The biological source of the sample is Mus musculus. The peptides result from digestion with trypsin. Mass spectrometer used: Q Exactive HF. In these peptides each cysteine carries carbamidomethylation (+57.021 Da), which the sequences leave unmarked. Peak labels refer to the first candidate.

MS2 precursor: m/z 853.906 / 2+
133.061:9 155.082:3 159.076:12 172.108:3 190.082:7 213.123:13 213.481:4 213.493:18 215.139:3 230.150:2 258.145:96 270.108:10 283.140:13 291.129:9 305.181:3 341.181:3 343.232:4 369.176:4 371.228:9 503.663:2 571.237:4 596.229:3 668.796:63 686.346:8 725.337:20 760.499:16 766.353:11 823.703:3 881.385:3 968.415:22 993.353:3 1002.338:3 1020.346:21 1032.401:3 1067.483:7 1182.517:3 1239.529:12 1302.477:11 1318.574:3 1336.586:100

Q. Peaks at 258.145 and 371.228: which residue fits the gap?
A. A gap of 113.083 fits leucine or isoleucine (L/I), residue mass 113.084.

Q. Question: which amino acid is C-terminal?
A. Lysine (K)

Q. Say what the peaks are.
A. int(PG) at 155.082, b2 at 159.076, a3 at 230.150, b3 at 258.145, int(PGD) at 270.108, y3 at 305.181, a4 at 343.232, int(PGDV) at 369.176, b4 at 371.228, int(PGDVSD) at 571.237, y14++ at 668.796, y15++ at 725.337, y8 at 766.353, y9 at 881.385, y10 at 968.415, y11 at 1067.483, y12 at 1182.517, y13 at 1239.529, y14-H2O at 1318.574, y14 at 1336.586

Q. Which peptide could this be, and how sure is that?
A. TGVLPGDVSDSATSDSAK (firm)

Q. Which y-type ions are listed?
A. y3, y8, y9, y10, y11, y12, y13, y14 and y15.

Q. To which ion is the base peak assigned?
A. The signal at m/z 1336.586 is annotated y14: the last 14 residues (PGDVSDSATSDSAK), charge 1+.

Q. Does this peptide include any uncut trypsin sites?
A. No.

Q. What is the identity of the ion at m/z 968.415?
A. The signal at m/z 968.415 corresponds to y10, namely the last 10 residues (SDSATSDSAK), charge 1+.